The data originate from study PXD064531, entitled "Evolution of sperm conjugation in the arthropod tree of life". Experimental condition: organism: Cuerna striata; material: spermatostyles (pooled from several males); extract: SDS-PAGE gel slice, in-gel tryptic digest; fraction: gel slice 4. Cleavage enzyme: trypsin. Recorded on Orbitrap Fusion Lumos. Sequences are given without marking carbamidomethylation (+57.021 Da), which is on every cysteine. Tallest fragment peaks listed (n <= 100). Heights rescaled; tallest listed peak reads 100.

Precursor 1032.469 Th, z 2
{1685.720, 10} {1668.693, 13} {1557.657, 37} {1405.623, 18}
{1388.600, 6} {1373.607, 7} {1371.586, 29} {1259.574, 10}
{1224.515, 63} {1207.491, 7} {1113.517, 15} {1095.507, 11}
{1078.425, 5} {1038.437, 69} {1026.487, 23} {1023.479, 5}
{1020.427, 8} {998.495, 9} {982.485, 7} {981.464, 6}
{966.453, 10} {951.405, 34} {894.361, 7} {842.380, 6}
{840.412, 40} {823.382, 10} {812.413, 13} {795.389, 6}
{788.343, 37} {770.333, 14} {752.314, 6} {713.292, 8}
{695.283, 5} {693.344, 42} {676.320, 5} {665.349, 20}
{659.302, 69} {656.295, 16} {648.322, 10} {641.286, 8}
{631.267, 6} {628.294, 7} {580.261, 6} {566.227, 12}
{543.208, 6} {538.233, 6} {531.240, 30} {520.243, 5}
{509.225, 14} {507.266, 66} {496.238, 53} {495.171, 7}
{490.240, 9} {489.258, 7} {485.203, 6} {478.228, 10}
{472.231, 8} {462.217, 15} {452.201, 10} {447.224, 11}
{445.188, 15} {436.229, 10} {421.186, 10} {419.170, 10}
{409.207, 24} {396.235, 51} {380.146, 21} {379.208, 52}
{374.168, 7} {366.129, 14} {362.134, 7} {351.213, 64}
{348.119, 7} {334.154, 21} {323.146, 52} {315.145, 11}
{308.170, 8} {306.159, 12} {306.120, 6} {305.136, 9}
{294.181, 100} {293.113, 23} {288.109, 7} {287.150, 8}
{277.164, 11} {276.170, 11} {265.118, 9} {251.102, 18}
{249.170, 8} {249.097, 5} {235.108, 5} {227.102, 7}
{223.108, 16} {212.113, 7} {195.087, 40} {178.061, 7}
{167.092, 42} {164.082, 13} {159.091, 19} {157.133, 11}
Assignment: AIGHQWFWSYEYSDFK, probability 0.99
Chemical formula: C101H126N22O26
Calculated mass: 2062.9214 Da
Matched intensity: 78%
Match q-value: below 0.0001
Neutral mass: 2062.923 Da
Ions assigned: 157.133 -> a2; 159.091 -> W immonium; 167.092 -> internal-GH-CO; 195.087 -> internal-GH; 223.108 -> internal-SY-CO; 251.102 -> internal-SY; 265.118 -> internal-YE-CO; 276.170 -> y2-H2O; 287.150 -> internal-QW-CO; 293.113 -> internal-YE; 294.181 -> y2; 306.159 -> internal-WF-CO; 308.170 -> internal-IGH; 315.145 -> internal-QW; 323.146 -> internal-GHQ; 334.154 -> internal-WF; 348.119 -> internal-YSD-H2O; 351.213 -> a4; 362.134 -> internal-SYE-H2O; 366.129 -> internal-YSD; 379.208 -> b4; 380.146 -> internal-SYE; 409.207 -> y3; 421.186 -> internal-FWS; 436.229 -> internal-IGHQ; 452.201 -> internal-HQW; 478.228 -> y4-H2O; 489.258 -> b5-H2O; 490.240 -> b5-NH3; 495.171 -> internal-EYSD; 496.238 -> y4; 507.266 -> b5; 509.225 -> internal-GHQW; 543.208 -> internal-SYEY; 641.286 -> y5-H2O; 659.302 -> y5; 665.349 -> a6; 676.320 -> b6-NH3; 693.344 -> b6; 770.333 -> y6-H2O; 788.343 -> y6; 812.413 -> a7; 823.382 -> b7-NH3; 840.412 -> b7; 951.405 -> y7; 998.495 -> a8; 1020.427 -> y8-H2O; 1026.487 -> b8; 1038.437 -> y8; 1095.507 -> b9-H2O; 1113.517 -> b9; 1207.491 -> y9-NH3; 1224.515 -> y9; 1371.586 -> y10; 1388.600 -> b11-NH3; 1405.623 -> b11; 1557.657 -> y11; 1668.693 -> y12-NH3; 1685.720 -> y12